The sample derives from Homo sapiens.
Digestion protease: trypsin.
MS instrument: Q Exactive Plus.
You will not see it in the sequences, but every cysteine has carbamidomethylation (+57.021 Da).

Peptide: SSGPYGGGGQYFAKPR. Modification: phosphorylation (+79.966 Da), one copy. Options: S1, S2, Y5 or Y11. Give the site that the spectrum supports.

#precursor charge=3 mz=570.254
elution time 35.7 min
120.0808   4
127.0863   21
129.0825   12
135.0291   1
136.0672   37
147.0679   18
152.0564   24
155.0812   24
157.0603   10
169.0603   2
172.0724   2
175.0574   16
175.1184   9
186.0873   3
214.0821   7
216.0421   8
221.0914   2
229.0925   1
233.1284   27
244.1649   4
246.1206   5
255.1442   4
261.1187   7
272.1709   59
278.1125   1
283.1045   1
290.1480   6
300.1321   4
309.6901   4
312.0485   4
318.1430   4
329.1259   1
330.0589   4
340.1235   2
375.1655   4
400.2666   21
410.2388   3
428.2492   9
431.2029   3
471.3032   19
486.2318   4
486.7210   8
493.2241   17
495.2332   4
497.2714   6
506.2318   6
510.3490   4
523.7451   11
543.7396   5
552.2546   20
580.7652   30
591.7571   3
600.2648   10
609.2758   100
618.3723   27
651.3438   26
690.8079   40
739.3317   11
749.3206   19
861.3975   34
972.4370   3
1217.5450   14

The modification is located at Y11, i.e. SSGPYGGGGQY[Phospho]FAKPR. Y11 accounts for y10²⁺ at 580.7652, y11²⁺ at 609.2758 and y6 at 861.3975, which Y5 cannot do. The evidence from y11²⁺ at 609.2758, y12²⁺ at 690.8079 and y6 at 861.3975 fits Y11 and not S2. Checked against y11²⁺ at 609.2758, y12²⁺ at 690.8079 and y6 at 861.3975: Y11 fits, no fit for S1.

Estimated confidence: 0.99
Peak assignments:
175.1184,y1
272.1709,y2
400.2666,y3
471.3032,y4
618.3723,y5
309.6901,y5²⁺
861.3975,y6
431.2029,y6²⁺
495.2332,y7²⁺
523.7451,y8²⁺
552.2546,y9²⁺
580.7652,y10²⁺
1217.5450,y11
609.2758,y11²⁺
690.8079,y12²⁺
739.3317,y13²⁺
493.2241,y13³⁺
255.1442,y2-NH3
972.4370,y7-NH3
486.7210,y7-NH3²⁺
543.7396,y9-NH3²⁺
157.0603,b2-H2O
214.0821,b3-H2O
127.0863,GP-CO internal
155.0812,GP internal
172.0724,GGG internal
186.0873,GQ internal
221.0914,YG internal
229.0925,GGGG internal
278.1125,YGG internal
300.1321,GGGQ internal
318.1430,GPY internal
375.1655,GPYG internal
120.0808,F immonium
216.0421,Y(ph) immonium